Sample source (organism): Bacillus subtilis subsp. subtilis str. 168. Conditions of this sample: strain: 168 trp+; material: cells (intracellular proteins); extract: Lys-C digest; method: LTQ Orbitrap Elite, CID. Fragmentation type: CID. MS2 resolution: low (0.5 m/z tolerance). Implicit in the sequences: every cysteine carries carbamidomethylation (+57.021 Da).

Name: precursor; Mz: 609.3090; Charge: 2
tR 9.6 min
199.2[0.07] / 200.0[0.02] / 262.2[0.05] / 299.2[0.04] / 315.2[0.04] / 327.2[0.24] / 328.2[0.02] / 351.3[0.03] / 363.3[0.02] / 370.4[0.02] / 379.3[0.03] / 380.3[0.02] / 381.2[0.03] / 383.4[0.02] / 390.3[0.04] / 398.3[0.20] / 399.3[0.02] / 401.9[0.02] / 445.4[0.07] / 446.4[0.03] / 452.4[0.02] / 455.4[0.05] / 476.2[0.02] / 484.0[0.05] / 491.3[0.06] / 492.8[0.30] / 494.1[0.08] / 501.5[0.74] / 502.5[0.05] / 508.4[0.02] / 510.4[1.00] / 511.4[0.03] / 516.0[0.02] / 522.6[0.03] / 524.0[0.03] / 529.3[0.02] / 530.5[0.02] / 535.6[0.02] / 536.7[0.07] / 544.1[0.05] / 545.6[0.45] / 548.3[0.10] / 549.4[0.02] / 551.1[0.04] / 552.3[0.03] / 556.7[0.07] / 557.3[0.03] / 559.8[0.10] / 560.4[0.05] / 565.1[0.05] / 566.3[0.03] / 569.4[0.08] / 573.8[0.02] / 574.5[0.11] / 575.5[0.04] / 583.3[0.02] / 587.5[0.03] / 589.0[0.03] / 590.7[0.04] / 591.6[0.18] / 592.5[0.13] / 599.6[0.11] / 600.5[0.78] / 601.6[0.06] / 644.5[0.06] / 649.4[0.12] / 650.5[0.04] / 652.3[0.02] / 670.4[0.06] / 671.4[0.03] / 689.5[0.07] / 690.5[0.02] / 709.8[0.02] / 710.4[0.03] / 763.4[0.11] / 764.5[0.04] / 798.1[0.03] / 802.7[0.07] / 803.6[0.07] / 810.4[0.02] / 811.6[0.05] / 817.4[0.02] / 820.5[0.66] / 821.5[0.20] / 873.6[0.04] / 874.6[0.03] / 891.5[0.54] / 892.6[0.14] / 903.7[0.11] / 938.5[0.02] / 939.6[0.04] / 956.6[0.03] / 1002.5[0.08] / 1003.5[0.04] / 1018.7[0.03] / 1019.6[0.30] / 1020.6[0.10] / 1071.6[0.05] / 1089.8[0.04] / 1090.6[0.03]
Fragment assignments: 199.2: b2; 262.2: y2; 299.2: a3; 327.2: b3; 381.2: b4-NH3; 390.3: y3; 398.3: b4; 399.3: b4 isotope; 455.4: b5; 491.3: y4; 501.5: y10-H2O++; 510.4: y10++; 548.3: y5; 549.4: y5 isotope; 559.8: y11++; 569.4: b6; 600.5: precursor-H2O++; 649.4: y6; 650.5: y6 isotope; 670.4: b7; 671.4: b7 isotope; 710.4: b8-NH3; 763.4: y7; 764.5: y7 isotope; 810.4: b9-H2O; 820.5: y8; 821.5: y8 isotope; 891.5: y9; 892.6: y9 isotope; 938.5: b10-H2O; 956.6: b10; 1002.5: y10-NH3; 1003.5: y10-NH3 isotope; 1019.6: y10; 1020.6: y10 isotope; 1071.6: b11
Peptide call: VVQAGNTGTQDK
How sure: 99%
PTMs: none
Error: -1.1 ppm
Backbone bonds with an ion: 11 of 11
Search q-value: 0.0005
Taxon: Bacillus subtilis
Termini: one end was not made by the enzyme
Stretches of unproven order: none